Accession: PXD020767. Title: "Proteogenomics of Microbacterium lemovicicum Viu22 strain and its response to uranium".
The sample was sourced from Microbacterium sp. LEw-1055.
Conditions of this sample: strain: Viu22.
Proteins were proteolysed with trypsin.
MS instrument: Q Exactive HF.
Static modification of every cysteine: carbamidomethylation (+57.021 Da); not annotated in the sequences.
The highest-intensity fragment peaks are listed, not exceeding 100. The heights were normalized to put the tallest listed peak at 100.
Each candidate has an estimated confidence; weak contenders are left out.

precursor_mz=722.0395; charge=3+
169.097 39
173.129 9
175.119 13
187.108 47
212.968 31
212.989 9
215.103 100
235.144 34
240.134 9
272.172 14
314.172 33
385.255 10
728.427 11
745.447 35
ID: VDVYGSLAELEQDFGRLPR, probability 90%
Modified residues: none | Molecular formula: C96H150N26O31 | Theoretical neutral mass: 2163.0960 Da | Error: +0.3 ppm | Share of listed intensity explained: 67% | Measured neutral mass: 2163.097 Da | Residues the ladder does not order: V1-D2, Y4-D13, F14-R16
Peak annotations:
175.12 y1
272.17 y2
385.26 y3
745.45 y6
215.10 b2
314.17 b3
728.43 y6-17
187.11 a2